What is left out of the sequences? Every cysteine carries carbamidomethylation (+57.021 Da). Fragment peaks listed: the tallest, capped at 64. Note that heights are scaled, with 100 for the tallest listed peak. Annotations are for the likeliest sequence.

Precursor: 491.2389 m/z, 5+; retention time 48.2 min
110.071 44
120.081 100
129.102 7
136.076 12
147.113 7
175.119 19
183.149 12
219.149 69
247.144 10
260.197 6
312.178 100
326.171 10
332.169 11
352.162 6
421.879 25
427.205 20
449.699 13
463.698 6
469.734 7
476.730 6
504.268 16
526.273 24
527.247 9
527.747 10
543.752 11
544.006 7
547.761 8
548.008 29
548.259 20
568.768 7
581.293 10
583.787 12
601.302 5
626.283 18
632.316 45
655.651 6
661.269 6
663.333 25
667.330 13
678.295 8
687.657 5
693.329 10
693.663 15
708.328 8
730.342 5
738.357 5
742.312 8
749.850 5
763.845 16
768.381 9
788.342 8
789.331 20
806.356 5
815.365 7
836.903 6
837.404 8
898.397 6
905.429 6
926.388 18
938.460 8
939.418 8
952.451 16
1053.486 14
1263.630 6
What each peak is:
ion	m/z
y1 +R	175.12
y2 +H	312.18
y3 +D	427.21
y4 +V	526.27
y5 +H	663.33
y5++	332.17
y7 +FQ	938.46
y7++	469.73
y8 +D	1053.49
y8++	527.25
y9++ +I	583.79
y10 +P	1263.63
y10++	632.32
y10+++	421.88
y14++	836.90
y15++ +H	905.43
y18+++ +NGP	693.33
b2 +FV	247.14
b8	837.40
a2	219.15
internal-PID	326.17
internal-HVD	352.16
internal-PIDFQ	601.30
internal-PIDFQH	738.36
imm(H)	110.07
imm(F)	120.08
y8++ isotope	527.75
y18+++ isotope	693.66
Suggested sequence: FVQNGPHGSQHPIDFQHVDHR
Confidence in the match: very strong
Other possibilities: nothing close
Modifications: none | Elemental formula: C108H154N36O31 | Monoisotopic mass: 2451.1581 Da | Backbone bonds with an ion: 14 of 20 | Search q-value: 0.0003 | From protein: Iron-regulated transcriptional activator AFT1 (AFT1, P22149) | Organism: Saccharomyces cerevisiae | Measured neutral mass: 2451.158 Da | Order not shown by the fragments: F1-V2, N4-P6, S9-H11, F15-Q16

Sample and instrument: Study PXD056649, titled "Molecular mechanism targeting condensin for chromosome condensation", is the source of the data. The sample is from Saccharomyces cerevisiae. Experimental condition: material: recombinant full-length Sgo1 with condensin holo-complex; treatment: BS3 crosslinking; extract: gel band, GluC then trypsin digest. The protease used was trypsin. Source instrument: Orbitrap Fusion Lumos.